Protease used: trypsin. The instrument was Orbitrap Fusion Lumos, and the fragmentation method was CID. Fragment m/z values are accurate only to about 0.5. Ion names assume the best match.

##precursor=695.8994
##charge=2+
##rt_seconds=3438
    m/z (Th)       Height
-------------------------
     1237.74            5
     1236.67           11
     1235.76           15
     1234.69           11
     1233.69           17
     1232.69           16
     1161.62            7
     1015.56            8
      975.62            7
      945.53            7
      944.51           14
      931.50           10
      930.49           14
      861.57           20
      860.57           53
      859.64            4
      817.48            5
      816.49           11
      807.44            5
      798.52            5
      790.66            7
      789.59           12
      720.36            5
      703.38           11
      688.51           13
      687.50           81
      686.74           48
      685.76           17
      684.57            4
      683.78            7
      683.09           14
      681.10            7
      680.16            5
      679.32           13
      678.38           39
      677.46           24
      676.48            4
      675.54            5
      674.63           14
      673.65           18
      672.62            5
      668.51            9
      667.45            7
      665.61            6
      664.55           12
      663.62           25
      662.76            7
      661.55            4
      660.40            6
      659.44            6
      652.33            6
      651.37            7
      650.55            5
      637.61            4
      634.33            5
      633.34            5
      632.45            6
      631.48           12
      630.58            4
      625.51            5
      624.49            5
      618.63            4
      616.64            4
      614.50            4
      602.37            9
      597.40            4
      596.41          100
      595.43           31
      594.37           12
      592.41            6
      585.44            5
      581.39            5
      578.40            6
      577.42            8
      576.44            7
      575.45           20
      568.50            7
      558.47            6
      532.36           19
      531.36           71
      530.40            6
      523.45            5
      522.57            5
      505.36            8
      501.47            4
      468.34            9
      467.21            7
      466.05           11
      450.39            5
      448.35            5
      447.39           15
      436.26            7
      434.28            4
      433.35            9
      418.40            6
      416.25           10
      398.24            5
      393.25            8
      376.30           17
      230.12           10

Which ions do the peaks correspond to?
531.36 = b3; 860.57 = y6; 686.74 = p-18^2; 575.45 = y3; 861.57 = y6 M+1; 532.36 = b3 M+1; 376.30 = y1; 447.39 = y2; 944.51 = b7; 688.51 = y4; 789.59 = y5; 816.49 = b6; 703.38 = b5; 416.25 = b2; 602.37 = b4; 1015.56 = b8; 790.66 = y5 M+1; 975.62 = y7; 945.53 = b7 M+1; 576.44 = y3 M+1; 558.47 = y3-17; 817.48 = b6 M+1; 448.35 = y2 M+1; 798.52 = b6-18; 398.24 = b2-18

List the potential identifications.
[TMT6plex]-GEDATIQAK[TMT6plex] - 99%

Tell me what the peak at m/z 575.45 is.
m/z 575.45 is due to y3, that is, the last 3 residues (QAK), charge 1+.

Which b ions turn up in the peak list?
b2, b3, b4, b5, b6, b7 and b8.

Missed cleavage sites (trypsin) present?
None present.

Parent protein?
Proton-translocating NADH-quinone oxidoreductase, chain L (Synpcc7942_1977, Q31LR2), residues 460 to 468 (other genes whose proteins hold it: 2).